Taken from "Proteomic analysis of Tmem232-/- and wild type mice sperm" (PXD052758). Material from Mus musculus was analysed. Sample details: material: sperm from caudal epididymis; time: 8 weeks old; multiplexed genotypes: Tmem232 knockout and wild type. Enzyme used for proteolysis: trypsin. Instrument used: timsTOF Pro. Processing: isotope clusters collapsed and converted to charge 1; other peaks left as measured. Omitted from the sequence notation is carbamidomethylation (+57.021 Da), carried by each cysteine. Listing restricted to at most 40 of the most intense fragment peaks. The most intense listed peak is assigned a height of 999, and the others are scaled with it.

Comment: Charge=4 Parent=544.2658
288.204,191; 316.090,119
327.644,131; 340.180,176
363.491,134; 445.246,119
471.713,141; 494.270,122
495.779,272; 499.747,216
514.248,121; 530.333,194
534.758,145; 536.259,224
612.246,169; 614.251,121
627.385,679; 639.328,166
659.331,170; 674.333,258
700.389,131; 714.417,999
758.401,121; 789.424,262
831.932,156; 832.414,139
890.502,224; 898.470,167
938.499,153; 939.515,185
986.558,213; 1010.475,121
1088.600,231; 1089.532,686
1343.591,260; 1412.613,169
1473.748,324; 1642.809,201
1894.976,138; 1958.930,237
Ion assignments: y6 at 714.42, y5 at 627.39, y14-H2O at 1642.81, y4 at 530.33, y2 at 288.20, y8 at 938.50, b4 at 514.25
Best match: AQQWADKCTFSHSPIELR, good, 90%
Mods: only the fixed ones; Chemical formula: C95H144N28O29S; Monoisotopic mass: 2173.0375 Da; Explained intensity: 28%; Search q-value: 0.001; Protein: Cysteine-rich secretory protein 1 (Crisp1, Q03401); Position in protein: 73-90; Taxon: Mus musculus; Cleavage: one end was not made by the enzyme